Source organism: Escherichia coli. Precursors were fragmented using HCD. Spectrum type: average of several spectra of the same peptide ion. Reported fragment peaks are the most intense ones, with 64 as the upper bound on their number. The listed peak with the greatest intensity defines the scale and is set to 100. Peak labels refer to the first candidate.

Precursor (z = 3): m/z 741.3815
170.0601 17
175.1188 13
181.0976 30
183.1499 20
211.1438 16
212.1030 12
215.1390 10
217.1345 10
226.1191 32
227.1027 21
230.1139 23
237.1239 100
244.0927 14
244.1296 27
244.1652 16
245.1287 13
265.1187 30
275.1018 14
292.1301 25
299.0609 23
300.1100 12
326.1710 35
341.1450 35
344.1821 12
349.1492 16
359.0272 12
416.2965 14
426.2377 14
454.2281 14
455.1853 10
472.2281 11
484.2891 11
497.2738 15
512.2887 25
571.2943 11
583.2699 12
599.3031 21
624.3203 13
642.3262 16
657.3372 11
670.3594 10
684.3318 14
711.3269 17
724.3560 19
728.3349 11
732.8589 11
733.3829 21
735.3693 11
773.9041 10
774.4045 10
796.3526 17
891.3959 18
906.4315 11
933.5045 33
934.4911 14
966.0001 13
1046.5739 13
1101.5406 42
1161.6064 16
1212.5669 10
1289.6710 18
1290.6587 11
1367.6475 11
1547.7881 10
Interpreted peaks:
  275.1018 b2-NH3
  292.1301 b2
  349.1492 b3
  416.2965 y3
  733.3829 y6
  735.3693 prec-H2O 3+
  773.9041 y14 2+
  774.4045 y14 2+ isotope
  966.0001 y18 2+
  1046.5739 y9
  1161.6064 y10
Proposed peptides:
1) YQGVEVGTVQDISLSDDLRK: 0.90
Modified residues: none | Bond coverage: 7 of 19